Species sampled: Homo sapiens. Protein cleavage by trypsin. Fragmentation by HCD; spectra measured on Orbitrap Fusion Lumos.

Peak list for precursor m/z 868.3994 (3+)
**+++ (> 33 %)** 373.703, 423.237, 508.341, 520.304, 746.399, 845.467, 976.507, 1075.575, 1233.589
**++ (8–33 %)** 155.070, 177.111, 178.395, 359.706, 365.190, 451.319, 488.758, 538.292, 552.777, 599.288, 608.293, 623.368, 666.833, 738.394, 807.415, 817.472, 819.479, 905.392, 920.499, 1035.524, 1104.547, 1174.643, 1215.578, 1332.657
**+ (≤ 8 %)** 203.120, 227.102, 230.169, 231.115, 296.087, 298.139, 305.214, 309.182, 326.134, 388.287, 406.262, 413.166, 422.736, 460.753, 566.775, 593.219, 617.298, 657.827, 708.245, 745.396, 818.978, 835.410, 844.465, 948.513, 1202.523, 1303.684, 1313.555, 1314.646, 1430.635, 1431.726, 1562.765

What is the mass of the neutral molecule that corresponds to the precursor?
Subtract 1.00728 from the m/z and multiply the result by 3: 2602.176 Da.

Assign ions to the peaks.
y1 451.319, y2 508.341, y3 623.368, y4 738.394, y5 905.392, b1 406.262, b2 520.304, b4 746.399, b5 845.467, b6 976.507, b7 1075.575, b8 1174.643, b9 1303.684, y5-H3PO4 807.415, y6-H3PO4 920.499, y6-H3PO4^2 460.753, y7-H3PO4 1035.524, y8-H3PO4 1202.523, y10-H3PO4 1430.635, a5 817.472, a6 948.513, VM-CO internal 203.120, PE internal 227.102, VM internal 231.115, whole tag 305.214

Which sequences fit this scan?
(tmtpro)-TNPEVMVVES(ph)DLS(ph)DDGK(tmtpro)
Chance of being right: 0.99

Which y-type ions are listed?
y1, y2, y3, y4 and y5.

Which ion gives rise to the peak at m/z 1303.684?
The ion at m/z 1303.684 is b9, corresponding to the first 9 residues (TNPEVMVVE), charge 1+.

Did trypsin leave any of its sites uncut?
No, none.